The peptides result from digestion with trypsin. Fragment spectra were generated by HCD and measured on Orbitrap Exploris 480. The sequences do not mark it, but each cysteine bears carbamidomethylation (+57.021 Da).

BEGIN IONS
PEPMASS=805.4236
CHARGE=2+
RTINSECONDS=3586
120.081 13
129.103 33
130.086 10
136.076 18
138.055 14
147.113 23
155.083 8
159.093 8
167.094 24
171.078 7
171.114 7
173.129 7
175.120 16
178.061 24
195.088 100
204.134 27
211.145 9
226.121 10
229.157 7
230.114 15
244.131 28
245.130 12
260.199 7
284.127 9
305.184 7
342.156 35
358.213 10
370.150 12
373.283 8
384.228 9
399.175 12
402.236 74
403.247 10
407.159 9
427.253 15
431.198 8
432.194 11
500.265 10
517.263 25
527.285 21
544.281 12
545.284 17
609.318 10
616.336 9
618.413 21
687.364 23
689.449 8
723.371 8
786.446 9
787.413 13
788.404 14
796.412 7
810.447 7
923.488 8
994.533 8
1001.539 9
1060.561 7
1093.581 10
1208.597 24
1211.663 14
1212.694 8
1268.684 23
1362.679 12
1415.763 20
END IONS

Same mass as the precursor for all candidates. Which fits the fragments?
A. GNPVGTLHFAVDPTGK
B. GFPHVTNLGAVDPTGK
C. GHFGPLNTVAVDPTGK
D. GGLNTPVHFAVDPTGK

Answer C: GHFGPLNTVAVDPTGK. Matched ions (b and y): 10 for A, 10 for B, 20 for C and 11 for D.

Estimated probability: 99%
Fragment matches:
mz,ion
120.081,imm. F
129.103,y_1-H2O
130.086,y_1-NH3
147.113,y_1
155.083,internal GP
167.094,a_2
171.114,internal VA
195.088,b_2
204.134,y_2
211.145,internal PL
305.184,y_3
342.156,b_3
384.228,y_4-H2O
399.175,b_4
402.236,y_4
517.263,y_5
609.318,b_6
616.336,y_6
687.364,y_7
723.371,b_7
786.446,y_8
796.412,parent-H2O++
923.488,b_9
1001.539,y_10
1093.581,b_11
1208.597,b_12
1211.663,y_12
1268.684,y_13
1415.763,y_14